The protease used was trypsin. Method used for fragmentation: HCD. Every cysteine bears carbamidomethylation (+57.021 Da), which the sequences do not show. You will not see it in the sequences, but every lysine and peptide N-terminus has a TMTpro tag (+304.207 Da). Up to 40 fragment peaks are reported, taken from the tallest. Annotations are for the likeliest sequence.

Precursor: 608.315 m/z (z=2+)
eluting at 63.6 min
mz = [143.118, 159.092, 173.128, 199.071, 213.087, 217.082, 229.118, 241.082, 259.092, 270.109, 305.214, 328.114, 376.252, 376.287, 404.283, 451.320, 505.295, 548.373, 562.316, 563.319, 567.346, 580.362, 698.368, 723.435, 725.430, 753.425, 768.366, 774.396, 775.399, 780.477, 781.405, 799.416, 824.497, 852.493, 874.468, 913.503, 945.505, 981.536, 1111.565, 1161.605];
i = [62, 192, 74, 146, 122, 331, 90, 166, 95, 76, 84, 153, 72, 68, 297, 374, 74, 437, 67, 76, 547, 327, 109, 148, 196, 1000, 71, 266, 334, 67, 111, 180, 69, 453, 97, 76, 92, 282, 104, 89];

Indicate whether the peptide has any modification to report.
The answer is no.

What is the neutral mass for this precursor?
It comes to 1214.615 Da, via (m/z − 1.00728) × 2.

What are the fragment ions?
404.283 (b1), 567.346 (b2), 753.425 (b3), 852.493 (b4), 981.536 (b5), 217.082 (y2-H2O), 376.287 (a1), 725.430 (a3), 824.497 (a4), 229.118 (internal VE), 241.082 (internal EE-H2O), 259.092 (internal EE), 159.092 (W immonium), 305.214 (whole tag)

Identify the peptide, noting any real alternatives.
VYWVEES
Probability correct: 90%